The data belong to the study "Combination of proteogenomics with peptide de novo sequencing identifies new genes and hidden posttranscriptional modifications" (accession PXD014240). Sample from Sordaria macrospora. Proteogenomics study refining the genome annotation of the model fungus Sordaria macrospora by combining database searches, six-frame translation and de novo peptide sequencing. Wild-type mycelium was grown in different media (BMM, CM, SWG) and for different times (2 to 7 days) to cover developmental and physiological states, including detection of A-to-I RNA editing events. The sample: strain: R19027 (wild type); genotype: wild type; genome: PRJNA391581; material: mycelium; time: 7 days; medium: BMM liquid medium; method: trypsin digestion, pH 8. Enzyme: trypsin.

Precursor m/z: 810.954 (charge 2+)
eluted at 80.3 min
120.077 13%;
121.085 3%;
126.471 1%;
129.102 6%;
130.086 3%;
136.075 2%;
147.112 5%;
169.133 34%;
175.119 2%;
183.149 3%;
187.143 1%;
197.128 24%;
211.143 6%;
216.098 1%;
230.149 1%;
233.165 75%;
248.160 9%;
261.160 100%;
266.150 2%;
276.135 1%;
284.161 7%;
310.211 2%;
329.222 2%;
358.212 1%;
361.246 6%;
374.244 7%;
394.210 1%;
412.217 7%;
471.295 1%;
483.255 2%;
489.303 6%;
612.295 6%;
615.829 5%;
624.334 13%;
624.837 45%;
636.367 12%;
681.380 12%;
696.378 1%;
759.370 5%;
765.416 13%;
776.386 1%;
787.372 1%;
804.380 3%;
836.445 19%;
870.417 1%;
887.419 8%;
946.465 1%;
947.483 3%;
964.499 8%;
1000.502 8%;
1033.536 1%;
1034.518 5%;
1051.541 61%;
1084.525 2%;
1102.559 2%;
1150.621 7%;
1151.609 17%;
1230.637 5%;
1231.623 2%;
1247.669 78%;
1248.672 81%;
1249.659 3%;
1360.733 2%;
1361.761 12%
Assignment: FLLPVSQAEFQLTK (near certain)
Molecular formula: C77H121N17O21
Monoisotopic mass: 1619.8923 Da
Bond coverage: 12 of 13
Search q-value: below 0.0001
Observed mass: 1619.893 Da
Assigned peaks:
mz,ion
261.160,b2
1248.672,y11 iso1
1247.669,y11
233.165,a2
1051.541,y9
169.133,int(PV-CO)
197.128,int(PV)
836.445,y7
624.334,y11 2+
765.416,y6
636.367,y5
248.160,y2
964.499,y8
1150.621,y10
412.217,int(PVSQ)
374.244,b3
284.161,int(PVS)
361.246,y3
489.303,y4
129.102,y1-H2O
612.295,int(PVSQAE)
211.143,int(LP)
1034.518,y9-NH3
147.112,y1
1230.637,y11-NH3
615.829,y11-NH3 2+
183.149,int(LP-CO)
130.086,y1-NH3
947.483,y8-NH3
1360.733,y12
483.255,int(PVSQA)
266.150,int(PVS-H2O)
310.211,int(LPV)
1033.536,y9-H2O
276.135,int(FQ)
216.098,int(SQ)
471.295,b4
230.149,y2-H2O